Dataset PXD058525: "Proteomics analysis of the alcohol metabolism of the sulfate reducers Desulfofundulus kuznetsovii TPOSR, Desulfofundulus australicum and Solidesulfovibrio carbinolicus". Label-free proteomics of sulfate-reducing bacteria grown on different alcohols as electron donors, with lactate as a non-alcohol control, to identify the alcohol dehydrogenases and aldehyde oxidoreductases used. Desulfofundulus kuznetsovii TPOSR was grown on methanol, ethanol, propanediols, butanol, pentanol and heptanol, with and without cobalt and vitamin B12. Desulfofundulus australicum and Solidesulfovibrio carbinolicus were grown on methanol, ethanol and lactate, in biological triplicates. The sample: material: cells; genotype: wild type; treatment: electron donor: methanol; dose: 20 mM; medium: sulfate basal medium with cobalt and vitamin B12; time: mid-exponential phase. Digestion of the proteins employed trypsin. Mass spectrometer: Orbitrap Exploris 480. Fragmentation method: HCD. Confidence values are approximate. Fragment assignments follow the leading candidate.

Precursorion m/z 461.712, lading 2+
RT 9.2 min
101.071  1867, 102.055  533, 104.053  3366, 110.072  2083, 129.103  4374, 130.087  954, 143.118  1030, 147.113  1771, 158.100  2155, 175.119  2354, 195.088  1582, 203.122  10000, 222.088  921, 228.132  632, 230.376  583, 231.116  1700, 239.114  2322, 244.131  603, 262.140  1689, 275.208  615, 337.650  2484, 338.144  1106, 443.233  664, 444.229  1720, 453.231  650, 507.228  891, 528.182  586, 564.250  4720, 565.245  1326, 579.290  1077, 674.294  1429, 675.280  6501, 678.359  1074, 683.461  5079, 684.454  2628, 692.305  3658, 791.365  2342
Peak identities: immonium Q at 101.071; immonium M at 104.053; y1-H2O at 129.103; y1-NH3 at 130.087; y1 at 147.113; a2 at 203.122; b2 at 231.116; y2-H2O at 244.131; y2 at 262.140; y7-H2O²⁺ at 337.650; y7-NH3²⁺ at 338.144; y5 at 507.228; y6 at 564.250; y7-H2O at 674.294; y7-NH3 at 675.280; y7 at 692.305; y8 at 791.365
Top candidate: MVQGGGMDK
Confidence in the match: confident, 99%
PTMs: none
Molecular formula: C36H63N11O13S2
Share of listed intensity explained: 63%
Backbone bonds with an ion: 6 of 8
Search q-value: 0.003
Source protein: Peptidyl-prolyl cis-trans isomerase (C3Y92_08645, A0A4P6I0N0)
Measured neutral mass: 921.409 Da
Peptide ends: one end was not made by the enzyme